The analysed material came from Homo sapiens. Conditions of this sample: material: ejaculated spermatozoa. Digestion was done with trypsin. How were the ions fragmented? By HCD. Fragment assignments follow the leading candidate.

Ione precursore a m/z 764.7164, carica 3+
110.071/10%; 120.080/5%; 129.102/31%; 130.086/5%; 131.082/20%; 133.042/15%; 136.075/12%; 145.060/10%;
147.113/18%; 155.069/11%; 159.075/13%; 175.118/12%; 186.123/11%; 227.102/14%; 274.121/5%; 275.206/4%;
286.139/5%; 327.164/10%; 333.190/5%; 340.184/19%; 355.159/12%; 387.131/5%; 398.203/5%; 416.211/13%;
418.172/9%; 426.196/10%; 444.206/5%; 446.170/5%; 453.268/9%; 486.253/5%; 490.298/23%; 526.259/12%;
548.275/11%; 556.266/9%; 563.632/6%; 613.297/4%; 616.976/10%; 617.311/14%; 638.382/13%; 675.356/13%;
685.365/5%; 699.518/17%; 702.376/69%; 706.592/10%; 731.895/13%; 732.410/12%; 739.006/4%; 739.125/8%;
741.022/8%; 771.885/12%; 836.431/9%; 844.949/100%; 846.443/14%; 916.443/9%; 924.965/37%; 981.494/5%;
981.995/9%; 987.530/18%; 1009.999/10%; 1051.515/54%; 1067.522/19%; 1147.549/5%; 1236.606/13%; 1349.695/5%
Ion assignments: 844.949 = y15(2+), 702.376 = y6, 1051.515 = y9, 924.965 = y16(2+), 129.102 = y1-H2O, 490.298 = y4, 131.082 = a2, 1067.522 = y19(2+), 340.184 = int(PEI), 147.113 = y1, 133.042 = C(cam) immonium, 227.102 = int(PE), 1236.606 = y11, 416.211 = a5, 638.382 = int(PEILGK), 159.075 = b2, 731.895 = y13(2+), 675.356 = y12(2+), 526.259 = y9(2+), 186.123 = int(GK), 426.196 = b5-H2O, 110.071 = H immonium, 1009.999 = y18(2+), 836.431 = y15-NH3(2+), 453.268 = int(PEIL), 981.995 = y17(2+) isotope, 556.266 = int(PDSQK), 916.443 = y16-NH3(2+), 130.086 = y1-NH3, 274.121 = int(LC[Carbamidomethyl]), 387.131 = int(C[Carbamidomethyl]PE), 446.170 = int(N[Deamidated]GLC[Carbamidomethyl]), 444.206 = b5, 1349.695 = y12, 286.139 = int(N[Deamidated]GL), 981.494 = y17(2+), 275.206 = y2
Best candidate: ASN[Deamidated]GLC[Carbamidomethyl]PEILGKPHDPDSQKK [very high, 99%]
Mods: deamidation on N3 and carbamidomethylation on C6; Molecular formula: C97H158N28O34S; Precursor mass error: +2.5 ppm; Intensity explained: 72%; Cleavages seen: 13 of 20; Source protein: Protein Flattop (CFAP126, Q5VTH2); Protein positions: 105-125; Taxon: Homo sapiens; Measured neutral mass: 2291.127 Da; Residues the ladder does not order: A1-S2, P7-E8, G11-K12, P13-D15, P16-D17, S18-Q19